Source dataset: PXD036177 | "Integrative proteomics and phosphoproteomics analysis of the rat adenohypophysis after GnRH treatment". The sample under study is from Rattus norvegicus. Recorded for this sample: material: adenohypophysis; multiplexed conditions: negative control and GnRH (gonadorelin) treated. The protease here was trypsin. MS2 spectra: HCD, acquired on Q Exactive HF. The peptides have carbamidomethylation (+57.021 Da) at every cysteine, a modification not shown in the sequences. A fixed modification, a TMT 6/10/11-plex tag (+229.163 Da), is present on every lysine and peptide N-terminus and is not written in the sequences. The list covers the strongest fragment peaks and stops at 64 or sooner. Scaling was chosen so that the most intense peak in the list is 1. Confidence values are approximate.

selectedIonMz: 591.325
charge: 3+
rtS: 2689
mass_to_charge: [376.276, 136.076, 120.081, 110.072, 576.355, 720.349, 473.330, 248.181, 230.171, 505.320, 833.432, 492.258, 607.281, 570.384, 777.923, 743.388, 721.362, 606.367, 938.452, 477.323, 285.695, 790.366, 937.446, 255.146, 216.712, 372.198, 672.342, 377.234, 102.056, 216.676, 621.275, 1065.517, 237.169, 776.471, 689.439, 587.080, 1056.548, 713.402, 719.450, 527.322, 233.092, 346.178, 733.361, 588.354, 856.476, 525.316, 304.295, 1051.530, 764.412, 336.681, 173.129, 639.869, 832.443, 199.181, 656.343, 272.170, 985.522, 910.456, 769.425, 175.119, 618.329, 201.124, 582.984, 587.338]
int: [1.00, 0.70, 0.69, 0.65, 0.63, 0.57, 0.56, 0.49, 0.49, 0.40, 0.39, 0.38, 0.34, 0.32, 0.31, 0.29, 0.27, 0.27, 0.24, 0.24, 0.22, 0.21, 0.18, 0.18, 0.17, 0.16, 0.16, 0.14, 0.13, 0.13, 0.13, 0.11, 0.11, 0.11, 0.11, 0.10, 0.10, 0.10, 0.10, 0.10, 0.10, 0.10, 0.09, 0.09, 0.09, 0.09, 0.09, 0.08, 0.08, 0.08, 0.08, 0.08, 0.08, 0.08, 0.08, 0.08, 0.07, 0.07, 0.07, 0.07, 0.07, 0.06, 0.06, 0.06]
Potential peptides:
#1 M(ox)DEVLYSIAEK - 0.99
PTMs: oxidation on M1
Molecular formula: C73[13C]8H132N14[15N]2O25S
Matched intensity: 35%
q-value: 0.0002
Taxon: Rattus norvegicus
Neutral mass: 1770.953 Da
Peak identities: 376.276 y1, 136.076 immonium Y, 576.355 y3, 720.349 b4, 230.171 cleaved tag, 505.320 y2, 833.432 b5, 102.056 immonium E, 621.275 b3, 1065.517 b7-H2O, 776.471 y5, 689.439 y4, 656.343 b4-CH4SO, 769.425 b5-CH4SO